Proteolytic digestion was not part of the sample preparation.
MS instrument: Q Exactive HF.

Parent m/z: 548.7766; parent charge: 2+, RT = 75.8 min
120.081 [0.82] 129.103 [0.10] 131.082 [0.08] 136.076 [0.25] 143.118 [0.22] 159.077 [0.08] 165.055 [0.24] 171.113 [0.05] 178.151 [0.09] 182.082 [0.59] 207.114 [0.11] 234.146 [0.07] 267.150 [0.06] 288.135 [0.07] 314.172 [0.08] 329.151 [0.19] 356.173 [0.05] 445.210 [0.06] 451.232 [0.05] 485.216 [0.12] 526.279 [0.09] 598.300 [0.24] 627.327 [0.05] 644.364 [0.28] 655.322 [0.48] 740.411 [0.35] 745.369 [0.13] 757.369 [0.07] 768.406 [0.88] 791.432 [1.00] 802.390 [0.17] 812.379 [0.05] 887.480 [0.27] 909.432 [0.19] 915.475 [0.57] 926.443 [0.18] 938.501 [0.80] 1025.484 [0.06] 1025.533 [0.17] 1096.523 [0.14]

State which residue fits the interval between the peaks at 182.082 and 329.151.
The two peaks differ by 147.069; this matches phenylalanine (F), residue mass 147.068.

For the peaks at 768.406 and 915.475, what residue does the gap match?
Taking the difference yields 147.069, in agreement with phenylalanine (F), residue mass 147.068.

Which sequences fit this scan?
GLFAHELFY, 99%

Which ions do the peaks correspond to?
| m/z | ion |
|---|---|
| 120.081 | immonium F |
| 136.076 | immonium Y |
| 143.118 | a2 |
| 171.113 | b2 |
| 182.082 | y1 |
| 329.151 | y2 |
| 356.173 | internal FAH |
| 451.232 | internal AHEL |
| 485.216 | internal FAHE |
| 526.279 | b5 |
| 627.327 | a6 |
| 655.322 | b6 |
| 740.411 | a7 |
| 768.406 | b7 |
| 887.480 | a8 |
| 915.475 | b8 |
| 926.443 | y7 |

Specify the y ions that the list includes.
y1, y2 and y7.

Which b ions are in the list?
b2, b5, b6, b7 and b8.

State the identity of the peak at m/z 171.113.
That's b2 at m/z 171.113, in other words the first 2 residues (GL), charge 1+.

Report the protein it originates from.
Inositol 1,4,5-trisphosphate-gated calcium channel ITPR3 (ITPR3, Q14573), residues 2333 to 2341.